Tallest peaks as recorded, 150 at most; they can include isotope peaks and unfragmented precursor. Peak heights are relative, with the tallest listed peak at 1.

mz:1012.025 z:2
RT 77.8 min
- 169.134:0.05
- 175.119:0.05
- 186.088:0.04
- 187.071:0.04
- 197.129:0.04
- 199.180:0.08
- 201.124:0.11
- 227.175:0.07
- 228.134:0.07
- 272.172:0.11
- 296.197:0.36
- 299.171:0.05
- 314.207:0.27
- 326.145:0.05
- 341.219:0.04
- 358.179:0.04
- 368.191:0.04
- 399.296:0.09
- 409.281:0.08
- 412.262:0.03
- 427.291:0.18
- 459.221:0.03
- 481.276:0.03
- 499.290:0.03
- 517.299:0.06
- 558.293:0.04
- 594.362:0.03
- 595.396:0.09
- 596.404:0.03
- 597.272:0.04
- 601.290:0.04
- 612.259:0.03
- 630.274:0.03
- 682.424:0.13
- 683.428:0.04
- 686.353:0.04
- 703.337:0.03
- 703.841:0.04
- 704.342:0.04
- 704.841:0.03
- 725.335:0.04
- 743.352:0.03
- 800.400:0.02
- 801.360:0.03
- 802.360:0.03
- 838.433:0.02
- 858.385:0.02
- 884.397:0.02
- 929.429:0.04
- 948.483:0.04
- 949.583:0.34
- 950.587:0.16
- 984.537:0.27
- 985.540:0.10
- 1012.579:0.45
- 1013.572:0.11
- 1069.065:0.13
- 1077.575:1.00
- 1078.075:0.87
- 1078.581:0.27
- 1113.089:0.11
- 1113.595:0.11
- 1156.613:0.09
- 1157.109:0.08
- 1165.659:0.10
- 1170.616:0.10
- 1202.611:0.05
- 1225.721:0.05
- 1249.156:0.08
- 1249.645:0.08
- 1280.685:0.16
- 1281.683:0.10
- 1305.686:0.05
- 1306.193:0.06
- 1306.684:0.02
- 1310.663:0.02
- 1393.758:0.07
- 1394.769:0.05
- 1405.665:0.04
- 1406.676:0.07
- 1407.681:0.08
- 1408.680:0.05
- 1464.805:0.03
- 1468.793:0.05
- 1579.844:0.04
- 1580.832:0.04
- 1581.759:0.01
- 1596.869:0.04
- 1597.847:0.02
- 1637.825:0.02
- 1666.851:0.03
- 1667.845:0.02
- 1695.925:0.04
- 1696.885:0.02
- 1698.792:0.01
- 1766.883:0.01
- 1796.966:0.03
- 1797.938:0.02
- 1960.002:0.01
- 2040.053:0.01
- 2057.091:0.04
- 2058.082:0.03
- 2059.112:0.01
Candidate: GLGESDALDSEPAVSPLLPR [99%]
Formula: C87H143N23O32 | Monoisotopic mass: 2022.0269 Da | Share of listed intensity explained: 20% | Precursor neutral mass: 2022.035 Da | Order taken from the database: G1-G3, S10-E11, P12-V14, P16-L18
Ion assignments:
175.119,y1+
272.172,y2+
595.396,y5+
682.424,y6+
949.583,y9+
1165.659,y11+
1280.685,y12+
1393.758,y13+
1464.805,y14+
1579.844,y15+
1666.851,y16+
228.134,b3+
630.274,b7+
743.352,b8+
858.385,b9+
612.259,b7-H2O+
596.404,y5+ iso1
683.428,y6+ iso1
950.587,y9+ iso1
1281.683,y12+ iso1
1394.769,y13+ iso1
1667.845,y16+ iso1
Probably co-isolated: ISIIINASAPPYTVQNELKPEQIEQLK [z=3] - b2+ 201.124, b3+ 314.207, b4+ 427.291, y4+ 517.299, y8+ 984.537, y10+ 1225.721, y12+ 1468.793, y13+ 1596.869, y14+ 1695.925, y15+ 1796.966, y17+ 2057.091

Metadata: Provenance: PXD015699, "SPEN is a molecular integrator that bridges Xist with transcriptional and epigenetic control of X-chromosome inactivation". This one is from Mus musculus. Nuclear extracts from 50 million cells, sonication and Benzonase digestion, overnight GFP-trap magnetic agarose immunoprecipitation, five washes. Sample details: material: nuclear extract; extract: GFP-trap immunoprecipitate. Enzymatic digestion was performed using trypsin. Mass spectrometer Q Exactive HF-X, fragmentation HCD.